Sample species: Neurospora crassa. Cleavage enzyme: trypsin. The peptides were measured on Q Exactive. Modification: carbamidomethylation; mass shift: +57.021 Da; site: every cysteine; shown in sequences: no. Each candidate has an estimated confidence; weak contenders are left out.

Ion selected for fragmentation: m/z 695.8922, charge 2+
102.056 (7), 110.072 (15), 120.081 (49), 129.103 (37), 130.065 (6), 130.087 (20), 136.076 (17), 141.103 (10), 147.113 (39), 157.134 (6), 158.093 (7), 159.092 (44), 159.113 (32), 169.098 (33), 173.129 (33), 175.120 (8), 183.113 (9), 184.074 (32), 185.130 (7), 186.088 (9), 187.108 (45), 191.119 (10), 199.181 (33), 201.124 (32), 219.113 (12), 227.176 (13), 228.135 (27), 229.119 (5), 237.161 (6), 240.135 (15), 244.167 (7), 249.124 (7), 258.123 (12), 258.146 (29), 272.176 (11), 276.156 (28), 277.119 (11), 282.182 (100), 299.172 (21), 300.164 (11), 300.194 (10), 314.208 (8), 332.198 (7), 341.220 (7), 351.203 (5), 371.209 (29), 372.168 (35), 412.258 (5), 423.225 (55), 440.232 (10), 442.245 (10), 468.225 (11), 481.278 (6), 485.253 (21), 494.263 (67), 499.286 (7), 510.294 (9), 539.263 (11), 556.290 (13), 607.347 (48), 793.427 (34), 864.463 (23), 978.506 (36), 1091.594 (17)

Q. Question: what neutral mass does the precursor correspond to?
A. It is 1389.770 Da, since (m/z − 1.00728) × 2 gives that value.

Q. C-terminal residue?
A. K, lysine.

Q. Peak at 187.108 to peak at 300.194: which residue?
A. The spacing comes out at 113.086. That corresponds to leucine or isoleucine (L/I), residue mass 113.084.

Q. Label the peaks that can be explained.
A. [(147.113, "y1"), (276.156, "y2"), (423.225, "y3"), (494.263, "y4"), (607.347, "y5"), (793.427, "y6"), (864.463, "y7"), (978.506, "y8"), (1091.594, "y9"), (187.108, "b2"), (300.194, "b3"), (129.103, "y1-H2O"), (130.087, "y1-NH3"), (258.146, "y2-H2O"), (169.098, "b2-H2O"), (282.182, "b3-H2O"), (510.294, "b5-NH3"), (159.113, "a2"), (157.134, "int LA-CO"), (158.093, "int NA-CO"), (173.129, "int SL-CO"), (183.113, "int SL-H2O"), (185.130, "int LA"), (186.088, "int NA"), (191.119, "int AF-CO"), (199.181, "int LL-CO"), (201.124, "int SL"), (219.113, "int AF"), (227.176, "int LL"), (228.135, "int LN"), (249.124, "int FE-CO"), (258.123, "int AW"), (277.119, "int FE"), (299.172, "int LNA"), (314.208, "int SLL"), (332.198, "int LAF"), (341.220, "int LLN"), (371.209, "int AWL"), (372.168, "int NAW"), (412.258, "int LLNA"), (442.245, "int AWLA"), (485.253, "int LNAW"), (102.056, "E immonium"), (120.081, "F immonium"), (159.092, "W immonium")]

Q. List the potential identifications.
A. VSLLNAWLAFEK
Reliability: 0.99